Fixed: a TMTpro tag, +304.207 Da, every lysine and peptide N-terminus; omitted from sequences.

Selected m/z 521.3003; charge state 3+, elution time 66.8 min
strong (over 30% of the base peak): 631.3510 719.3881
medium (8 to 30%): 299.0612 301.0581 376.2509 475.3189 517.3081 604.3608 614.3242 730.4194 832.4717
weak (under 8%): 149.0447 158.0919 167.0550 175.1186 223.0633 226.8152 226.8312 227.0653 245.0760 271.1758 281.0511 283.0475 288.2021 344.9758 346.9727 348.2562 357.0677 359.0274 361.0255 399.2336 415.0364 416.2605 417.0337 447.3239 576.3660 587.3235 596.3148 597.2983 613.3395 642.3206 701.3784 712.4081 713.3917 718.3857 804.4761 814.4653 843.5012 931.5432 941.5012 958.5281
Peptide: AVEDLVNTQIR - high
Calculated monoisotopic mass: 1560.8796 Da
Mass error: -0.3 ppm
Bonds covered: 10 of 10
Precursor neutral mass: 1560.879 Da
Order not shown by the fragments: none
Fragment assignments: 158.09 y1-NH3, 175.12 y1, 227.07 internal ED-H2O, 245.08 internal ED, 271.18 y2-NH3, 288.20 y2, 348.26 a1, 376.25 b1, 399.23 y3-NH3, 416.26 y3, 447.32 a2, 475.32 b2, 517.31 y4, 576.37 a3, 604.36 b3, 613.34 y5-H2O, 614.32 y5-NH3, 631.35 y5, 701.38 b4-H2O, 712.41 y6-H2O, 713.39 y6-NH3, 719.39 b4, 730.42 y6, 804.48 a5, 814.47 b5-H2O, 832.47 b5, 843.50 y7, 931.54 b6, 941.50 y8-NH3, 958.53 y8

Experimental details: Proteins were cut into peptides with trypsin. The spectra were recorded on Orbitrap Fusion Lumos.